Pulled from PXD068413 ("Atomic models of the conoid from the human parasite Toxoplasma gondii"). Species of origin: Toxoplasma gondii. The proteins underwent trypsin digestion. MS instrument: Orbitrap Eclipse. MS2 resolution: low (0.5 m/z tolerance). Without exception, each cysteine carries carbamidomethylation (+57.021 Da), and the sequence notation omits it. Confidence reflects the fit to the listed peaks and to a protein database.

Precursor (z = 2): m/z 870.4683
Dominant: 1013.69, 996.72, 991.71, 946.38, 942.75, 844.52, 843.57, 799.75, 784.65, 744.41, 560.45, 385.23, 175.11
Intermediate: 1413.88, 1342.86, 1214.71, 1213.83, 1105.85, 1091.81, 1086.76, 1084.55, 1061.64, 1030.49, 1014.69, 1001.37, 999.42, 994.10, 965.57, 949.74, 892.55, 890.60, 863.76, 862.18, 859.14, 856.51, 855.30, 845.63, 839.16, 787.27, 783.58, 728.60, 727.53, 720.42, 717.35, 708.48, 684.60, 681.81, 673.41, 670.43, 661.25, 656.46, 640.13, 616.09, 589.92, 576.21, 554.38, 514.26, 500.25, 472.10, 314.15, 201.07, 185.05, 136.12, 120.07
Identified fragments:
175.11  y1
560.45  y6
673.41  y7
744.41  y8
843.57  y9
942.75  y10
472.10  y10^2
1013.69  y11
1084.55  y12
1213.83  y13
1342.86  y14
1413.88  y15
799.75  y17^2
656.46  b7
727.53  b8
996.72  b11
844.52  y9+i
1014.69  y11+i
Rank 1: AAPSAEEAAVVALGTLGGR (confidence 99%)
PTMs: none; Organism: Toxoplasma gondii; Precursor neutral mass: 1738.922 Da; Order taken from the database: P3-S4, G14-G18